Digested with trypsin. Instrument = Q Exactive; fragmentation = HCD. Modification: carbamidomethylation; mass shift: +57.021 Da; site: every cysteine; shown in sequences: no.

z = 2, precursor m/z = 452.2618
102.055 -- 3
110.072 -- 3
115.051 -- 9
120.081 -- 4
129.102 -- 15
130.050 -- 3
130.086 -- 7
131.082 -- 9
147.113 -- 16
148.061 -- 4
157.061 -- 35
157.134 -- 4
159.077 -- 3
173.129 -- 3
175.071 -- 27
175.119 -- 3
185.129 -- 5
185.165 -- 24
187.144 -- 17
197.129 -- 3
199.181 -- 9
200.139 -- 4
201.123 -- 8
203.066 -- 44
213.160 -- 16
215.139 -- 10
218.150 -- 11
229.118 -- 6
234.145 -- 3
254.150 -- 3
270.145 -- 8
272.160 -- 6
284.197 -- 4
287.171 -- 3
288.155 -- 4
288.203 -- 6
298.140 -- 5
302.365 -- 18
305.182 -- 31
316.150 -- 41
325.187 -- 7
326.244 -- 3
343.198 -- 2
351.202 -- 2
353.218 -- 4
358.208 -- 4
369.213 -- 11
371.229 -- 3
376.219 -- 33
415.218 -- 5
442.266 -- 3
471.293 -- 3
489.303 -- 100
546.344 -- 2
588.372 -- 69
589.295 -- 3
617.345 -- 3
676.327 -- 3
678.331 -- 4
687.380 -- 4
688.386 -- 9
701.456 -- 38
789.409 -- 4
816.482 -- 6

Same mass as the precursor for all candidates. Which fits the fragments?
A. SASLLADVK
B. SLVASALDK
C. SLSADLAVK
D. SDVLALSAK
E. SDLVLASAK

(E)

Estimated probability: 0.99
Fragment ions: 489.30 -> y5, 588.37 -> y6, 203.07 -> b2, 316.15 -> b3, 701.46 -> y7, 376.22 -> y4, 305.18 -> y3, 175.07 -> a2, 185.17 -> internal LV-CO, 213.16 -> internal LV, 147.11 -> y1, 129.10 -> y1-H2O, 218.15 -> y2, 131.08 -> internal AS-CO, 201.12 -> y2-NH3, 130.09 -> y1-NH3, 229.12 -> internal DL, 272.16 -> internal LAS, 816.48 -> y8, 298.14 -> b3-H2O, 415.22 -> b4, 185.13 -> internal LA, 288.16 -> a3, 200.14 -> y2-H2O, 157.13 -> internal LA-CO, 284.20 -> internal VLA, 358.21 -> y4-H2O, 287.17 -> y3-H2O, 371.23 -> internal VLAS, 326.24 -> internal LVL, 471.29 -> y5-H2O, 254.15 -> internal LAS-H2O, 159.08 -> internal AS, 343.20 -> internal LASA